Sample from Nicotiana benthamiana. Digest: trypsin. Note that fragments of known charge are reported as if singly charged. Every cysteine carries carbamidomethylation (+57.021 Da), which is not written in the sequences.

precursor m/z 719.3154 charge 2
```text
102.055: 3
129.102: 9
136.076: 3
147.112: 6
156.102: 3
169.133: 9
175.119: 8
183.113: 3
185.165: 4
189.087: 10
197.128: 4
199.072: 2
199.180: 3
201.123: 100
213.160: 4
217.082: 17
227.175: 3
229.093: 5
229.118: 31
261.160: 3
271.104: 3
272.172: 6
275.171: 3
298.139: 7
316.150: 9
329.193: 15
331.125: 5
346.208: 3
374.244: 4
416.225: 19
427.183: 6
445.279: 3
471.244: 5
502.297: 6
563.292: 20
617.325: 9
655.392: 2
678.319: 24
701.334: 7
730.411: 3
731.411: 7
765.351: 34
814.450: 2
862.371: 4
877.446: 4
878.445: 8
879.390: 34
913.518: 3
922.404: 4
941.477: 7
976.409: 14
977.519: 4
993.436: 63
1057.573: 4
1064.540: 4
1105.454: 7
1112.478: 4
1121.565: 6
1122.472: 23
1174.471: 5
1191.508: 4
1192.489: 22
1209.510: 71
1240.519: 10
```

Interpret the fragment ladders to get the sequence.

Precursor m/z 719.3154, charge 2+, neutral mass 1436.616 Da.

With water plus a proton (19.018) as the starting point, the y ladder from the C-terminus reads:
y1 175.119: +156.101 = R
y2 272.172: +97.053 = P
y3 329.193: +57.021 = G
y4 416.225: +87.032 = S
y5 563.292: +147.067 = F
y6 678.319: +115.027 = D
y7 765.351: +87.032 = S
y8 879.390: +114.039 = N
y9 993.436: +114.046 = N
y10 1122.472: +129.036 = E
y11 1209.510: +87.038 = S
Step from the final y ion to the whole peptide (MH+): 228.11 = possibly D + L/I, or E + V (order not shown)

Beginning at a proton (1.007), read the b ions from the N-terminus:
b2 229.118: +228.111 = possibly D + L/I, or E + V, or M + P (order not shown)
b3 316.150: +87.032 = S

Putting the steps together: <228.111>SENNSDFSGPR. This is not a full sequence.

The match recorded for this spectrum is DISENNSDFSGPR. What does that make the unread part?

228.111 Da is DI, whose residues add up to 228.111.
Peptide mass: 1436.617 Da (calculated).

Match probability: 0.99
Fragment annotation: {"175.119": "y1", "272.172": "y2", "329.193": "y3", "416.225": "y4", "563.292": "y5", "678.319": "y6", "765.351": "y7", "879.390": "y8", "993.436": "y9", "1122.472": "y10", "1209.510": "y11", "229.118": "b2", "316.150": "b3", "862.371": "y8-NH3", "976.409": "y9-NH3", "1105.454": "y10-NH3", "1191.508": "y11-H2O", "1192.489": "y11-NH3", "298.139": "b3-H2O", "427.183": "b4-H2O", "201.123": "a2", "189.087": "internal-SE-CO", "199.072": "internal-SE-H2O", "217.082": "internal-SE", "229.093": "internal-NN", "331.125": "internal-SEN", "102.055": "imm E"}